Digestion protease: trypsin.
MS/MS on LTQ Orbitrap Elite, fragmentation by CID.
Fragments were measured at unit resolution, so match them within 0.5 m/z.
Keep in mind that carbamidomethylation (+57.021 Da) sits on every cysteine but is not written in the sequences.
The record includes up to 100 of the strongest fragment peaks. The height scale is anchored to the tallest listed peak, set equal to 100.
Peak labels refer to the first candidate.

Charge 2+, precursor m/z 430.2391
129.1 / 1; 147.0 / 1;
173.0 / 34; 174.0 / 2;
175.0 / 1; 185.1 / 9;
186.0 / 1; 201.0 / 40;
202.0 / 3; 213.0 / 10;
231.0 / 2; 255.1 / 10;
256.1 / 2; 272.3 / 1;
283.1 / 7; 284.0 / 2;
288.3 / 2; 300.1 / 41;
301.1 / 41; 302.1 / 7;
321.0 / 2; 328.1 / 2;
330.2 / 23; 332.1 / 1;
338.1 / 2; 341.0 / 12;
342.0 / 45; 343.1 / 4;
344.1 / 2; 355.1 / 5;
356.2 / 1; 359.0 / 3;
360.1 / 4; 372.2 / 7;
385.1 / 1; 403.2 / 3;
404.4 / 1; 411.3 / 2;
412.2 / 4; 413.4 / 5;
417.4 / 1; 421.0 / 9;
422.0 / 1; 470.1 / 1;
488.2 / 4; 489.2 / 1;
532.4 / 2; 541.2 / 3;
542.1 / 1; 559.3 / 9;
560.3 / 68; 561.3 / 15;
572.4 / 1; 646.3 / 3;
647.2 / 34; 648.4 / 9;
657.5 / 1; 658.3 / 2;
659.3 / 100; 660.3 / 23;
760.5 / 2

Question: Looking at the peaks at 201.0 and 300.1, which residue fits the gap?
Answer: A gap of 99.1 fits valine (V), residue mass 99.1.

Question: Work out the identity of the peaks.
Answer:
m/z 173.0: a2
m/z 201.0: b2
m/z 300.1: b3
m/z 330.2: y7++
m/z 355.1: y4-NH3
m/z 356.2: y4-NH3 M+1
m/z 372.2: y4
m/z 403.2: a4
m/z 412.2: y5-NH3
m/z 421.0: precursor-H2O++
m/z 488.2: b5
m/z 489.2: b5 M+1
m/z 541.2: b6-H2O
m/z 542.1: b6-H2O M+1
m/z 559.3: b6
m/z 560.3: y6
m/z 561.3: y6 M+1
m/z 659.3: y7
m/z 660.3: y7 M+1

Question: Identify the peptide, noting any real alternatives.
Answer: SLVMGAPGK (secure, 99%)

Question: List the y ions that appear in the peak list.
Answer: y4, y6 and y7.

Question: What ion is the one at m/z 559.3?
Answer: Ion: b6. m/z: 559.3. Corresponds to the first 6 residues (SLVMGA), charge 1+.

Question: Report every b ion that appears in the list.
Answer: b2, b3, b5 and b6.